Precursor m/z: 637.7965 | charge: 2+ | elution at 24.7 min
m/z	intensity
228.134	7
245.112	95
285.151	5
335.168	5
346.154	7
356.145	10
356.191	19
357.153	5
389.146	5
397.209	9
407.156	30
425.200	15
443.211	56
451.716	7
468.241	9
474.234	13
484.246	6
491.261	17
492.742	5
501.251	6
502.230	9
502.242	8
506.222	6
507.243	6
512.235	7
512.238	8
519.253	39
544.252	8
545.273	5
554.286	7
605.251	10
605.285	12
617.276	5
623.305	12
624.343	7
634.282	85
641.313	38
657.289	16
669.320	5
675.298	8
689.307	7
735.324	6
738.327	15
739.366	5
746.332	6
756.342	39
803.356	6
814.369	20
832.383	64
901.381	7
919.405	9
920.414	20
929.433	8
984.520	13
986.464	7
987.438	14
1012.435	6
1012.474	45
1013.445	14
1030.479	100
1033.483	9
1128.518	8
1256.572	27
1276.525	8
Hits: {"AGVQYDPTPTPE": 0.99}
Modified residues: none | Elemental formula: C56H83N13O21 | Theoretical neutral mass: 1273.5826 Da | Organism: Caulobacter vibrioides | Specificity: one end was not made by the enzyme | Stretches of unproven order: A1-V3, P11-E12
What each peak is: 228.13: b3, 245.11: y2, 356.19: b4, 397.21: int PTPT, 407.16: int QYD, 425.20: y4-H2O, 443.21: y4, 491.26: a5, 501.25: b5-H2O, 502.23: b5-NH3, 506.22: int VQYD, 519.25: b5, 544.25: y5, 623.31: y6-H2O, 634.28: b6, 641.31: y6, 738.33: y7-H2O, 756.34: y7, 814.37: b8-H2O, 832.38: b8, 901.38: y8-H2O, 919.41: y8, 929.43: b9, 1012.47: b10-H2O, 1013.45: b10-NH3, 1030.48: b10, 1128.52: y10-H2O

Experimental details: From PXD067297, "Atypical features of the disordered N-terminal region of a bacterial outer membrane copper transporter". The biological source of the sample is Caulobacter vibrioides NA1000. Protein cleavage by trypsin. Analysis was carried out on timsTOF Pro.